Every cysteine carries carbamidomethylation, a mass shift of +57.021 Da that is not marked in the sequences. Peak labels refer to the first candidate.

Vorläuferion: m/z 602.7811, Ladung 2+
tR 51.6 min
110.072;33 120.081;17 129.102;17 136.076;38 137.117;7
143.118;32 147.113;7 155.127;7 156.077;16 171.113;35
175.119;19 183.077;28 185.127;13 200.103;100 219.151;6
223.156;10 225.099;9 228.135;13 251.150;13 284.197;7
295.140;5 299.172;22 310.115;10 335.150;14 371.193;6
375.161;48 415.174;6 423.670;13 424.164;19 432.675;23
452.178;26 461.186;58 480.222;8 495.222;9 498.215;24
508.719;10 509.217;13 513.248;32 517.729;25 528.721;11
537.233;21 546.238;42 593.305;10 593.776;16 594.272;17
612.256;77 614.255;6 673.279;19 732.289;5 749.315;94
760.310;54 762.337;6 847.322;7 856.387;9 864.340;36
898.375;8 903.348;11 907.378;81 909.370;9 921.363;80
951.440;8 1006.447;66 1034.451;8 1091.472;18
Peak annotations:
m/z 175.119: y1
m/z 335.150: y2
m/z 498.215: y3
m/z 612.256: y4
m/z 749.315: y5
m/z 375.161: y5++
m/z 864.340: y6
m/z 432.675: y6++
m/z 921.363: y7
m/z 461.186: y7++
m/z 1034.451: y8
m/z 517.729: y8++
m/z 1091.472: y9
m/z 546.238: y9++
m/z 171.113: b2
m/z 284.197: b3
m/z 593.305: b6
m/z 732.289: y5-NH3
m/z 847.322: y6-NH3
m/z 424.164: y6-NH3++
m/z 509.217: y8-NH3++
m/z 143.118: a2
m/z 593.776: p-H2O++
m/z 594.272: p-NH3++
m/z 228.135: int(GLG)
m/z 310.115: int(GN[+0.9840]H)
m/z 415.174: int(HNY)
m/z 110.072: Imm-H
m/z 136.076: Imm-Y
Proposed sequence: LGLGN[+0.9840]HNYCR [almost certain]
Modified residues: deamidation on N5 | Formula: C50H77N17O16S | Theoretical neutral mass: 1203.5455 Da | Precursor mass error: +1.8 ppm

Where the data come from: Sample organism: Homo sapiens. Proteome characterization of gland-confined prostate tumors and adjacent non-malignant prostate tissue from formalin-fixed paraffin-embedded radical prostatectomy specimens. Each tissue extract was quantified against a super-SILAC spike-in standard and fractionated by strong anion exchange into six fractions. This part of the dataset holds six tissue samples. Experimental condition: material: FFPE prostate tissue; extract: whole cell protein extract; method: super-SILAC spike-in, SAX fractionation, Q Exactive. Digestion: trypsin. Fragmentation type: HCD.